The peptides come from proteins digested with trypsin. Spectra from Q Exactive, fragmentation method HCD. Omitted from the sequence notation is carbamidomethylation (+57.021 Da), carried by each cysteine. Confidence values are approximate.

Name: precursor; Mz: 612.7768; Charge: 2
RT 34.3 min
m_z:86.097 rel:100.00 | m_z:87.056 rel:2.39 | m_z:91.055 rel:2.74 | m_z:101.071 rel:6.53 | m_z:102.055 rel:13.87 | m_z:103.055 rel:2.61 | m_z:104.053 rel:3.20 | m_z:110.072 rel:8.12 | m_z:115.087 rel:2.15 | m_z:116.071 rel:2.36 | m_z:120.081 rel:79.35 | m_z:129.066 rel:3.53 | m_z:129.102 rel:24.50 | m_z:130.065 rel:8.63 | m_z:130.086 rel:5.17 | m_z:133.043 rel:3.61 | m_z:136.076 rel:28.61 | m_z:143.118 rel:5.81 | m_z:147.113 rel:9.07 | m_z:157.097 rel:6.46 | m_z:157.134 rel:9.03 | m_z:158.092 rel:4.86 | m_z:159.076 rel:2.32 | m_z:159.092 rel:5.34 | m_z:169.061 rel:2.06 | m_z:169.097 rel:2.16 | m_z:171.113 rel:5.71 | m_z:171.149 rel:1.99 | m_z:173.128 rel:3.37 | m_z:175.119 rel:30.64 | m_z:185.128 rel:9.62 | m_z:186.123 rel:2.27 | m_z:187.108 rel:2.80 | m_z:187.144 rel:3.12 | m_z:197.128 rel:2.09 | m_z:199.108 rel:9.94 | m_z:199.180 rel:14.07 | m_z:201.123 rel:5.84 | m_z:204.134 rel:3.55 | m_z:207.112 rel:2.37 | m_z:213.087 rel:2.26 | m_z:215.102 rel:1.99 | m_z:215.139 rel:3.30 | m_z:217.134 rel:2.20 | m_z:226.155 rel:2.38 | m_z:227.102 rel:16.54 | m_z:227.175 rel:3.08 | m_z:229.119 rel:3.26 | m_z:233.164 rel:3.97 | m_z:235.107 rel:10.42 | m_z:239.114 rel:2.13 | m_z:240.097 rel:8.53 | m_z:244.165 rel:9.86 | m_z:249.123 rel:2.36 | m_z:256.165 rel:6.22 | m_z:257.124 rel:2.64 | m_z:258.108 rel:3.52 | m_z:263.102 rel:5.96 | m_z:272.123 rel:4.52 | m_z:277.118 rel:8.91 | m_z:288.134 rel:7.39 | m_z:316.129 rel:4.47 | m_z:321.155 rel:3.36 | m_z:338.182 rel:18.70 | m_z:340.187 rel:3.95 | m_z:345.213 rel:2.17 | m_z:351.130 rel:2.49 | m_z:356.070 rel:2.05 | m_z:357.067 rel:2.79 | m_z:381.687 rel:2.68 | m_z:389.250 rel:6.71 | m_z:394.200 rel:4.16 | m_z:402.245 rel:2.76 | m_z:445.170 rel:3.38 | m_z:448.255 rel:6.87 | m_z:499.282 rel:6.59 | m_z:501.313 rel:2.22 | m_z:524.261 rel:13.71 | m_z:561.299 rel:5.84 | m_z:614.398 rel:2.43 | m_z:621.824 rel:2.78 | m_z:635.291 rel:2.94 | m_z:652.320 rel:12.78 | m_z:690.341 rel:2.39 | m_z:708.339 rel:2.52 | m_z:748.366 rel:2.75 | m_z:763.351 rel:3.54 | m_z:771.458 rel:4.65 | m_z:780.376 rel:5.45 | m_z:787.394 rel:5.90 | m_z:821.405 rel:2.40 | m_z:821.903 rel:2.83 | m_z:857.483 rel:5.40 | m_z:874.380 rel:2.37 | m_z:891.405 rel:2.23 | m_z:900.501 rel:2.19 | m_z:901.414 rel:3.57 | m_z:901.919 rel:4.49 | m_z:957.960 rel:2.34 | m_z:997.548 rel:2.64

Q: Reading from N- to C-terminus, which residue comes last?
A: Arginine [R].

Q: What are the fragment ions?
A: 120.081 -> immonium F | 175.119 -> y1 | 136.076 -> immonium Y | 338.182 -> y2 | 102.055 -> immonium E | 524.261 -> y3 | 652.320 -> y4 | 288.134 -> a3 | 101.071 -> immonium Q | 780.376 -> y5 | 159.092 -> immonium W | 158.092 -> y1-NH3 | 316.129 -> b3 | 763.351 -> y5-NH3 | 445.170 -> b4 | 321.155 -> y2-NH3 | 635.291 -> y4-NH3 | 891.405 -> y6-H2O | 169.061 -> b2

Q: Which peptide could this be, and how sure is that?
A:
1. (pyro)-QGFEQQWYR - 99%

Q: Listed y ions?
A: y1, y2, y3, y4 and y5.

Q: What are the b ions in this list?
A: b2, b3 and b4.